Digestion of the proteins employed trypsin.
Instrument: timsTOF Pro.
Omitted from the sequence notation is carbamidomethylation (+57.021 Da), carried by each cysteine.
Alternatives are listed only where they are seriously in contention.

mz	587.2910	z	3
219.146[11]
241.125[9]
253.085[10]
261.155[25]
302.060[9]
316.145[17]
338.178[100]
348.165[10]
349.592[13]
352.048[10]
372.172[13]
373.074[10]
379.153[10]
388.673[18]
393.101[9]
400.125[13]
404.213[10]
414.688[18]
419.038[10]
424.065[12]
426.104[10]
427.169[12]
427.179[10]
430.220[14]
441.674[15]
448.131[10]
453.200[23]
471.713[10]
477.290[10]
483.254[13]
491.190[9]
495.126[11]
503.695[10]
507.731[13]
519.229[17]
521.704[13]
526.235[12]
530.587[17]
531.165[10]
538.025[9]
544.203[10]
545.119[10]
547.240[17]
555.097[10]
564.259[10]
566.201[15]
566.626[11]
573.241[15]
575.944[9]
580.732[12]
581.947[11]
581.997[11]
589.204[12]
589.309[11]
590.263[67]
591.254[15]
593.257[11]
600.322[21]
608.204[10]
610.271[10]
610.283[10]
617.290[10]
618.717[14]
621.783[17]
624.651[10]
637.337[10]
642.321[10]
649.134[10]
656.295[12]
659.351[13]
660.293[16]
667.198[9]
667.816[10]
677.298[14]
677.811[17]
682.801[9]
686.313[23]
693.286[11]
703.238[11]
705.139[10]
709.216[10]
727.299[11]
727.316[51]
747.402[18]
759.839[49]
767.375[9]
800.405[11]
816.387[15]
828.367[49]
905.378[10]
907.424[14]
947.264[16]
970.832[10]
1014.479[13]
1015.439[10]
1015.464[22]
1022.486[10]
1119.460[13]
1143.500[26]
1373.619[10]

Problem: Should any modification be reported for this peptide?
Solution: None to report.

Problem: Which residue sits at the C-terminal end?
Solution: Residue: arginine (R).

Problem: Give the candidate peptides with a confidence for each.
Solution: KLFEVESVTHHDYR (confidence 0.99)

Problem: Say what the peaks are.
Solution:
mz,ion
316.145,internal VES
338.178,y2+
414.688,y6++
453.200,y3+
507.731,y8++
573.241,y4-NH3+
590.263,y4+
600.322,b5-NH3+
621.783,y10++
677.298,y11-H2O++
677.811,y11-NH3++
686.313,y11++
727.316,y5+
759.839,y12++
816.387,y13++
828.367,y6+
1014.479,y8+
1143.500,y9+

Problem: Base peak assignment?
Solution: It is y2+ at m/z 338.178: the last 2 residues (YR), charge 1+.

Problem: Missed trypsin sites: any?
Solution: 1 skipped, after K1.

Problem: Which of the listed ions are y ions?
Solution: y2, y3, y4, y5, y6, y8, y9, y10, y11, y12 and y13.